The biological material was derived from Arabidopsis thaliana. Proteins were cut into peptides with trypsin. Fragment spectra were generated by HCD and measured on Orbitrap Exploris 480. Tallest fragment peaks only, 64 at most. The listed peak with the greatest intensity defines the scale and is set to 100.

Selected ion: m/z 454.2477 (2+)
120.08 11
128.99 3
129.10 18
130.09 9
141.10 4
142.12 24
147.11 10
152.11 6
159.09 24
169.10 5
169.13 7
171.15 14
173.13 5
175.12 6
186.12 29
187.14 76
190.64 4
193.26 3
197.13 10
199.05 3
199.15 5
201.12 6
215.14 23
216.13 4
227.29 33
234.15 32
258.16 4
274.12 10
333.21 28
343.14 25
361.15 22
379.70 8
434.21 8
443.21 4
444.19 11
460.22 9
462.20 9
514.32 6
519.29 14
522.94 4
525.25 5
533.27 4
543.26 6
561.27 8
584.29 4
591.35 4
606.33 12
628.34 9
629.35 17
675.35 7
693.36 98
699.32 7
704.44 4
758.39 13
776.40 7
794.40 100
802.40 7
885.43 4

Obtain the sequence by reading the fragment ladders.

Neutral mass 906.481 Da (precursor m/z 454.2477, 2+).

y ions read from the C-terminal end; the starting point is water plus a proton (19.018):
y1 147.11: +128.09 = K
y2 234.15: +87.04 = S
y3 333.21: +99.06 = V
y4 519.29: +186.08 = W
y5 606.33: +87.04 = S
y6 693.36: +87.03 = S
y7 794.40: +101.04 = T
Step from the last y ion to MH+: 113.09 = L/I

Peptide: ITSSWVSK | calculated mass: 906.481 Da. The mass differences alone cannot distinguish L from I.

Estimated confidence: secure, 99%
Ions assigned:
y1-H2O: 129.10
y1-NH3: 130.09
y1: 147.11
imm W: 159.09
a2: 187.14
b2-H2O: 197.13
b2: 215.14
y2-H2O: 216.13
y2: 234.15
int SW: 274.12
y3: 333.21
int SSW-H2O: 343.14
int SSW: 361.15
int SSWV: 460.22
int TSSW: 462.20
y4: 519.29
y5: 606.33
y6-H2O: 675.35
y6: 693.36
y7-H2O: 776.40
y7: 794.40